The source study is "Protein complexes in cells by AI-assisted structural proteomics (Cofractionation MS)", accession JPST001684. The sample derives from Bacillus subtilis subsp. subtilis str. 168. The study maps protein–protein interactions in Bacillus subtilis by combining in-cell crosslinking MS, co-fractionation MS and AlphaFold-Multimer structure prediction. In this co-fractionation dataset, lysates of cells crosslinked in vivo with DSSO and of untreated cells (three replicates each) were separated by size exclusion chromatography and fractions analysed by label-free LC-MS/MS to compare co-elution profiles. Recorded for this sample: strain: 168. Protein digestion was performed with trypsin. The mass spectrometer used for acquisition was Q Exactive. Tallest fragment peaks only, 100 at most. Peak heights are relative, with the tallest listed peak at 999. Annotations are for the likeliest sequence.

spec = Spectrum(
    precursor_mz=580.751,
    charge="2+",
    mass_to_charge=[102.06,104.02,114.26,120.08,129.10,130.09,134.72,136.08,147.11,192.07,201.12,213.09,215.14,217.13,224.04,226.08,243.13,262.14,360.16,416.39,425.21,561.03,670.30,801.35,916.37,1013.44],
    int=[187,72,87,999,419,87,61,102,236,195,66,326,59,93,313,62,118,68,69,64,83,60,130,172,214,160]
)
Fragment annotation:
* 147.11 = y1
* 262.14 = y2
* 425.21 = y3
* 670.30 = y6
* 801.35 = y7
* 916.37 = y8
* 1013.44 = y9
* 360.16 = b3
* 129.10 = y1-H2O
* 130.09 = y1-NH3
* 217.13 = a2
* 213.09 = internal-PD
* 120.08 = imm F
* 136.08 = imm Y
Peptide call: FPDMSSAYDK 99%
Molecular formula: C51H73N11O18S
Monoisotopic mass: 1159.4856 Da
Intensity explained: 70%
Backbone bonds with an ion: 7 of 9
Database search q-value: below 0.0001
Source protein: Purine nucleoside phosphorylase 1 (punA, P46354)
Protein positions: 151-160
Organism: Bacillus subtilis
Residues whose order the peaks leave open: S5-A7